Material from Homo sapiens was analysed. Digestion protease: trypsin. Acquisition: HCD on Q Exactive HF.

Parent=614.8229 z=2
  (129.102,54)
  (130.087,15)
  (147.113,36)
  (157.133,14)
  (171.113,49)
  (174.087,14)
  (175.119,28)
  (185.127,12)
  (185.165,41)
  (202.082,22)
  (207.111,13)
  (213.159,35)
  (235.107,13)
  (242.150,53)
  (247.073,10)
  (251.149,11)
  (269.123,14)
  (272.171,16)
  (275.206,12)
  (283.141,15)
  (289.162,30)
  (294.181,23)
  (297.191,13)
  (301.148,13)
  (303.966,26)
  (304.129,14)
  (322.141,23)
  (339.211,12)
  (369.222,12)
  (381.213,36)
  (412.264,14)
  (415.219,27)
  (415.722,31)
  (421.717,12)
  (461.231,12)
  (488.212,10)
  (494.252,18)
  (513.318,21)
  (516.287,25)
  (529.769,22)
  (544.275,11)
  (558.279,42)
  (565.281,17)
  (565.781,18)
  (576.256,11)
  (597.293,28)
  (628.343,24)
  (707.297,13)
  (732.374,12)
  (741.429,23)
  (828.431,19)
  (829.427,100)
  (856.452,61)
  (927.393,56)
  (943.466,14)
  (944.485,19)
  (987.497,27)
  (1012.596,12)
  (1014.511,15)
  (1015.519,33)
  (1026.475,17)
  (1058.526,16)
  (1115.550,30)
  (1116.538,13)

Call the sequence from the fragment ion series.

For the precursor at m/z 614.8229 in charge state 2+, the neutral mass is 1227.631 Da.

y-ion ladder, read starting at the C-terminus, from H2O plus a proton (19.018):
y1 147.113: +128.095 = K
y2 275.206: +128.093 = K
y3 412.264: +137.058 = H
y4 513.318: +101.054 = T
y5 628.343: +115.025 = D
y6 741.429: +113.086 = L/I
y7 856.452: +115.023 = D
y8 987.497: +131.045 = M
y9 1058.526: +71.029 = A
y10 1115.550: +57.024 = G
Difference between MH+ and the last y ion: 113.09 = L/I

We read the b series from the N-terminus, starting from a proton (1.007):
b2 171.113: +170.106 = possibly A + V, or G + L/I (order not shown)
b3 242.150: +71.037 = A
b5 488.212: +246.062 = possibly D + M (order not shown)

The peptide in the match is LGAMDIDTHKK, at 1227.628 Da by calculation. Telling L from I takes more than these masses.

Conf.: 0.99
Assigned peaks: {"856.452": "y7", "129.102": "y1-H2O", "242.150": "b3", "171.113": "b2", "558.279": "y10++", "147.113": "y1", "1115.550": "y10", "987.497": "y8", "628.343": "y5", "741.429": "y6", "529.769": "y9++", "513.318": "y4", "494.252": "y8++", "1058.526": "y9", "130.087": "y1-NH3", "412.264": "y3", "275.206": "y2", "488.212": "b5"}